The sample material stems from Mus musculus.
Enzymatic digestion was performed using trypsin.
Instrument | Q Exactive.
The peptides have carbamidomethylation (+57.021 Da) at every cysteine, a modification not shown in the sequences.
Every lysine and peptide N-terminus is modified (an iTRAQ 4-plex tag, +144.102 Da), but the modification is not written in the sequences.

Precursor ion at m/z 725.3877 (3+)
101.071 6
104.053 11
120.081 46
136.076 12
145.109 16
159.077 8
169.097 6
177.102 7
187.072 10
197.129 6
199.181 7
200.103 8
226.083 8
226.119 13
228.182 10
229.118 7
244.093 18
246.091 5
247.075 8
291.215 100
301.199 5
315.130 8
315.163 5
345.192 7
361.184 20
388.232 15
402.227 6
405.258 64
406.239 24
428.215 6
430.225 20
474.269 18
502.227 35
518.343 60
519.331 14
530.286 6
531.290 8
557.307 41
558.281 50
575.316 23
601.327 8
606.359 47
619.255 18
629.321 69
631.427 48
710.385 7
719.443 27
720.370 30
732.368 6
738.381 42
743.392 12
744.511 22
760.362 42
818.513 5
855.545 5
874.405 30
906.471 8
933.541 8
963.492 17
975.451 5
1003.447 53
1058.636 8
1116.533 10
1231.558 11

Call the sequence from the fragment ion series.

The precursor, m/z 725.3877 with charge state 3+, has neutral mass 2173.141 Da.

Starting from water plus a proton (19.018), the y series reads from the C-terminus:
y1 291.215: +272.197 = K(+144.10)
y2 405.258: +114.043 = N
y3 518.343: +113.085 = L/I
y4 631.427: +113.084 = L/I
y5 744.511: +113.084 = L/I
y 1058.636: +314.125 = possibly Q + W
What is left from the last y ion to MH+: 1115.51 = an unassigned stretch

b series, read from the N-terminus, beginning at a proton (1.007):
b 430.225: +429.218 = an unassigned stretch
b 558.281: +128.056 = Q
b 629.321: +71.040 = A
b 760.362: +131.041 = M
b 874.405: +114.043 = N
b 1003.447: +129.042 = E
b 1116.533: +113.086 = L/I
b 1231.558: +115.025 = D

Between the cleavages of b 1231.558 and y 744.511, by the precursor mass: 199.09 = possibly A + Q

What the steps support is <429.218>QAMNELD<199.09>LLLNK; they leave the rest open. Mass does not tell L from I, so L stands for either.

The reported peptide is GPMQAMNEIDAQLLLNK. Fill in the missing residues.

Gap 429.218 -> [+144.1021]-GPM (429.217)
Gap 199.09 -> AQ (199.096)
Total: 2173.148 Da calculated, 2173.141 Da from the precursor.

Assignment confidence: very strong, 99%
Annotated peaks: 101.07 Imm-Q, 104.05 Imm-M, 145.11 cleaved tag, 159.08 int. DA-CO, 187.07 int. DA, 200.10 int. QA, 226.08 int. NE-H2O, 229.12 int. ID, 244.09 int. NE, 246.09 int. MN, 291.22 y1, 315.13 int. DAQ, 388.23 y2-NH3, 402.23 a3, 405.26 y2, 428.22 int. IDAQ, 430.23 b3, 518.34 y3, 530.29 a4, 558.28 b4, 601.33 a5, 629.32 b5, 631.43 y4, 732.37 a6, 744.51 y5, 760.36 b6, 855.55 y6-NH3, 874.41 b7, 975.45 a8, 1003.45 b8, 1058.64 y8, 1116.53 b9, 1231.56 b10